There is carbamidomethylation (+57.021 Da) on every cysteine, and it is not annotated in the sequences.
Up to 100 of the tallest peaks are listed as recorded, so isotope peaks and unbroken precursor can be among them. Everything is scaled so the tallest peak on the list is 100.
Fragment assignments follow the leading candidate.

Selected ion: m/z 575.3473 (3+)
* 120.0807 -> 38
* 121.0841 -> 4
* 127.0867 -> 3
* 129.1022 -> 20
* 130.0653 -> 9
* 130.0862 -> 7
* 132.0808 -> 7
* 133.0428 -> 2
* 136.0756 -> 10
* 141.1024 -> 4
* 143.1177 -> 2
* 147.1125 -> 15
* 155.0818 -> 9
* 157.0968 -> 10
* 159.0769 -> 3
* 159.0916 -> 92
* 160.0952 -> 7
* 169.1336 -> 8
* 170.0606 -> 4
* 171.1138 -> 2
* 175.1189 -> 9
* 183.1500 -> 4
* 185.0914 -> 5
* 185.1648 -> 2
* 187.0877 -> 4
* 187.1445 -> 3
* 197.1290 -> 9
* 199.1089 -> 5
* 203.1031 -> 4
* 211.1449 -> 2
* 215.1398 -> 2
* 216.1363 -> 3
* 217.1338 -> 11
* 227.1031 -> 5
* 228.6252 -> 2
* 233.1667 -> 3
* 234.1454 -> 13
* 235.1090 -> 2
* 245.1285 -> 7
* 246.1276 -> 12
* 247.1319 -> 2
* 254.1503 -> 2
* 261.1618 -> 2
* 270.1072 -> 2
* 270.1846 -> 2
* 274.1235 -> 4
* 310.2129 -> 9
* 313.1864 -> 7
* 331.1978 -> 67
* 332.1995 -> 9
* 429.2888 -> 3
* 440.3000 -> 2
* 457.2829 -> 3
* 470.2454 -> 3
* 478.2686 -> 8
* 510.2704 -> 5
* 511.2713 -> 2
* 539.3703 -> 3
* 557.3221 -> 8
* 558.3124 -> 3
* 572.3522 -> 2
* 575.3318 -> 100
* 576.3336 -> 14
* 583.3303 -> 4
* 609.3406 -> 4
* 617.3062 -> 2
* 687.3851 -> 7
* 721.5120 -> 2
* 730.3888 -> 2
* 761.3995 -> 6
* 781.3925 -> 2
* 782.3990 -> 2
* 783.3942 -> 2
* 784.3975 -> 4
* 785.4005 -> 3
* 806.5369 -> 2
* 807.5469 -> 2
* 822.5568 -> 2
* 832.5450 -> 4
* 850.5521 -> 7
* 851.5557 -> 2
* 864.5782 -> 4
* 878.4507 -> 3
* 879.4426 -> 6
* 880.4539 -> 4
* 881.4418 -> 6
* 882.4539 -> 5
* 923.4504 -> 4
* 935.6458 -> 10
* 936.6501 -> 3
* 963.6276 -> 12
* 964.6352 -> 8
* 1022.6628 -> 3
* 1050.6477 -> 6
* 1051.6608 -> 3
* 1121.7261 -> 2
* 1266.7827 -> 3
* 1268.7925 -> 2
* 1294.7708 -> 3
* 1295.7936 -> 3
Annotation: 159.09: imm(W) | 331.20: y3 | 120.08: imm(F) | 129.10: a2 | 147.11: y1 | 234.15: y2 | 963.63: b9 | 217.13: int(PF-CO) | 157.10: b2 | 935.65: a9 | 197.13: int(IT-H2O) | 332.20: y3 13C | 478.27: y4 | 964.64: b9 13C | 160.10: imm(W) 13C | 313.19: y3-H2O | 850.55: b8 | 130.09: y1-NH3 | 245.13: int(PF) | 761.40: y6 | 185.09: int(PS) | 183.15: int(PI-CO) | 832.55: b8-H2O | 121.08: imm(F) 13C | 216.14: y2-H2O | 187.14: int(IT-CO) | 936.65: a9 13C | 539.37: b5 | 822.56: a8 | 270.18: b3 | 440.30: int(GLLR) | 211.14: int(PI) | 171.11: int(GL) | 143.12: int(GL-CO) | 851.56: b8 13C | 215.14: int(IT)
Call: VGLLRPITLWPFPSK
Confidence: tentative, 50%
Competing matches: VGILRPITLWPFPSK - tentative, 50%

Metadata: Proteolytic enzyme: trypsin. Spectra were acquired by HCD fragmentation; the instrument was Q Exactive HF.